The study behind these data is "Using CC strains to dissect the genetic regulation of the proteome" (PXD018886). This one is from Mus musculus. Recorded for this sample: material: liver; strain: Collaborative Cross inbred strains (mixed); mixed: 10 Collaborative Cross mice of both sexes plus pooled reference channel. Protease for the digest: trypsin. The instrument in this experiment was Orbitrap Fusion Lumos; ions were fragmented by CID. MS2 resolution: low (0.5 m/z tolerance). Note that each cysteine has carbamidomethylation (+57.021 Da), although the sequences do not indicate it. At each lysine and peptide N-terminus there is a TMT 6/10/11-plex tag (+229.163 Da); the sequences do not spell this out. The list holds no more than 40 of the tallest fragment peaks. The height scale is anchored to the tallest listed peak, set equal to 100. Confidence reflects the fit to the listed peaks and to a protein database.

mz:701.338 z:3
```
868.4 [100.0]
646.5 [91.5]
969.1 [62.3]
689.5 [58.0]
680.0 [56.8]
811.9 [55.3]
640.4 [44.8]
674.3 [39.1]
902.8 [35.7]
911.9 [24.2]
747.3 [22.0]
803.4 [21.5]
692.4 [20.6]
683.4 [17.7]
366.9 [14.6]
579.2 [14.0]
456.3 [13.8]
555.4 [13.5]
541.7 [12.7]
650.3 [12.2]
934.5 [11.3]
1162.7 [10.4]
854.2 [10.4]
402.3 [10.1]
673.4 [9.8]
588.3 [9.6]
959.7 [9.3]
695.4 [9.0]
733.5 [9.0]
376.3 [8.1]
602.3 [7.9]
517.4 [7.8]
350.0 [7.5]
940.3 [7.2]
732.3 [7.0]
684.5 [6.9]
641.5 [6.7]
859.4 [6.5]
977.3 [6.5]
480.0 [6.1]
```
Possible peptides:
#1 QFVQAMVEHGHELSNM[Oxidation]: almost certain, 99%
Elemental formula: C87[13C]4H141N24[15N]O28S2
Bonds covered: 9 of 15
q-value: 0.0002
Organism: Mus musculus
Precursor neutral mass: 2100.992 Da
Order not shown by the fragments: Q1-Q4, A5-M6, H9-H11
Interpreted peaks: 350.0 = y3-NH3; 366.9 = y3 or b4++; 402.3 = y7++ or b5++; 480.0 = y4; 517.4 = b7++; 541.7 = b12+++; 646.5 = b15+++; 650.3 = y11++ or b9++; 695.4 = precursor-H2O+++; 732.3 = b4; 747.3 = b11++; 803.4 = y7 or b5; 811.9 = b12++; 859.4 = b13-H2O++; 868.4 = b13++; 911.9 = b14++; 934.5 = b6; 940.3 = y8; 969.1 = b15++; 1162.7 = b8